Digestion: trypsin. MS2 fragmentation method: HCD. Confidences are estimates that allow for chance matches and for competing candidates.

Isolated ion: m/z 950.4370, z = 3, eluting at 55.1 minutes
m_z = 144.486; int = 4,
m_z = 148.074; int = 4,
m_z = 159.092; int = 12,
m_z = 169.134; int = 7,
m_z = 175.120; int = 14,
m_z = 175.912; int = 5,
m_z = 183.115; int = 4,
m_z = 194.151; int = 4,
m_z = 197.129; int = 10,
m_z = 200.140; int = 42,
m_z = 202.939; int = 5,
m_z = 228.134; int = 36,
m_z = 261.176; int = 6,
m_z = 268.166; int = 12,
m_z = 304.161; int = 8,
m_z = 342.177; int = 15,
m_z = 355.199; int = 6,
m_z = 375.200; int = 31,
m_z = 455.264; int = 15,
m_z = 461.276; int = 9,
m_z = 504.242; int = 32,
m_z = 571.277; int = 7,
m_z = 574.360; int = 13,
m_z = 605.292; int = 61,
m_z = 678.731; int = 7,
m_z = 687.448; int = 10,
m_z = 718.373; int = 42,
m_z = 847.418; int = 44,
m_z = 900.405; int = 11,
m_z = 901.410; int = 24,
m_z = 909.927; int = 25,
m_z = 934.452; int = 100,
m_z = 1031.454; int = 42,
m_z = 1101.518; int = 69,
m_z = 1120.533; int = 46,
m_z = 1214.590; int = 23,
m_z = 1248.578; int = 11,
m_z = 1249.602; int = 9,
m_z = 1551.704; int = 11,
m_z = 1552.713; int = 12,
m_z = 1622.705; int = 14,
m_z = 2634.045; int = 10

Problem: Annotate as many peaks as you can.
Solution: y8 (934.452), y5 (605.292), y9 (1120.533), y7 (847.418), b10 (1031.454), a2 (200.140), y6 (718.373), b2 (228.134), y4 (504.242), y3 (375.200), y16 2+ (909.927), y16-NH3 2+ (901.410), b3 (342.177), b4 (455.264), y14 (1622.705), y1 (175.120), int. PVA (268.166), y13 iso1 (1552.713), immonium W (159.092), b9 (900.405), y10 (1248.578), y13 (1551.704), int. PV (197.129), y2 (304.161), int. PV-CO (169.134), int. PVASTD (571.277), int. PVAS (355.199)

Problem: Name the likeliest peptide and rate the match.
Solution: NINLDSADGMPVASTDQWSELTEAER - secure, 99%

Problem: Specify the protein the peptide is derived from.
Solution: Ciliary neurotrophic factor (CNTF, P26441), residues 47 to 72.

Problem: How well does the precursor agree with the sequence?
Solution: Theory gives m/z 950.4347; the error is then +2.5 ppm.

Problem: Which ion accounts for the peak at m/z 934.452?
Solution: The signal at m/z 934.452 corresponds to y8, namely the last 8 residues (SELTEAER), charge 1+.